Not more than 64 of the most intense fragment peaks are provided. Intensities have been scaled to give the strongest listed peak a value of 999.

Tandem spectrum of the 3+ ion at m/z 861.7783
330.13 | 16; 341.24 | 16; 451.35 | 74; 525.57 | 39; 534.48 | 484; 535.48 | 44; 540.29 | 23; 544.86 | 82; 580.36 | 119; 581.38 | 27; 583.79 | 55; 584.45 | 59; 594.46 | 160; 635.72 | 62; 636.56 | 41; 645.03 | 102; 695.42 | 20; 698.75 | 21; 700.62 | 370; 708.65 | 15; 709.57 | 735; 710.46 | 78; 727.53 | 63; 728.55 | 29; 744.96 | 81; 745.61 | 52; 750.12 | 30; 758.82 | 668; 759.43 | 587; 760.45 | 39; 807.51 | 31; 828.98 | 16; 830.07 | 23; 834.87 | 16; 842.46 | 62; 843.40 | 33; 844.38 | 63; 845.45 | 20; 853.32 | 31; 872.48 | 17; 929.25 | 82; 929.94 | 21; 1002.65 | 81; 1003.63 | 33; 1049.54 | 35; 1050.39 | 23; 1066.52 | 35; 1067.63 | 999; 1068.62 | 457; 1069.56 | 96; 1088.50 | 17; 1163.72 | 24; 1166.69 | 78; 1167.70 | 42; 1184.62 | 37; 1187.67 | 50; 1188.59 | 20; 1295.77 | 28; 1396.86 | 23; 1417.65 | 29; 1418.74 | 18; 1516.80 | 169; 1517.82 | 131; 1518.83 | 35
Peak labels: 451.35 is y1; 534.48 is y6^2; 544.86 is b7^2; 580.36 is y2; 581.38 is y2 isotope; 594.46 is b8^2; 645.03 is b9^2; 700.62 is b10-H2O^2; 709.57 is b10^2; 727.53 is y3; 728.55 is y3 isotope; 758.82 is b11^2; 807.51 is b12^2; 842.46 is y4; 843.40 is y4 isotope; 872.48 is b5; 929.25 is b14^2; 1002.65 is b15^2; 1049.54 is y6-H2O; 1050.39 is y6-H2O isotope; 1067.63 is y6; 1068.62 is y6 isotope; 1088.50 is b7; 1166.69 is y7; 1167.70 is y7 isotope; 1187.67 is b8; 1188.59 is b8 isotope; 1295.77 is y8; 1396.86 is y9; 1417.65 is b10; 1418.74 is b10 isotope; 1516.80 is b11; 1517.82 is b11 isotope
Top candidate: [TMTpro]-HDESVTDVTEVPQDFEK[TMTpro]
Match probability: 0.99
Other candidates: nothing close
Modifications: a TMTpro tag on the N-terminus and a TMTpro tag on K17
Theoretical neutral mass: 2582.2997 Da
Precursor mass error: +5.2 ppm
Matched intensity: 76%
Bond coverage: 11 of 16
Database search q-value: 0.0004
Protein match: Kinesin-like protein KIF16B (KIF16B, Q96L93)
Location: 878-894
Precursor neutral mass: 2582.313 Da
Order not shown by the fragments: H1-V5, T6-D7

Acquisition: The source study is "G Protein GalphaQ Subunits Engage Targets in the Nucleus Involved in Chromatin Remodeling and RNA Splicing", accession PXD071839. The sample was sourced from Homo sapiens. Sample details: strain: HEK293A; material: cells; extract: streptavidin pulldown of biotinylated proteins; multiplexed conditions: Galphaq(Q209L)-TurboID, Galphaq(wild type)-TurboID, TurboID-CaaX control. Proteins were cut into peptides with trypsin. The peptide ions were fragmented by CID; the mass spectrometer was Orbitrap Fusion. Fragment m/z values are accurate only to about 0.5.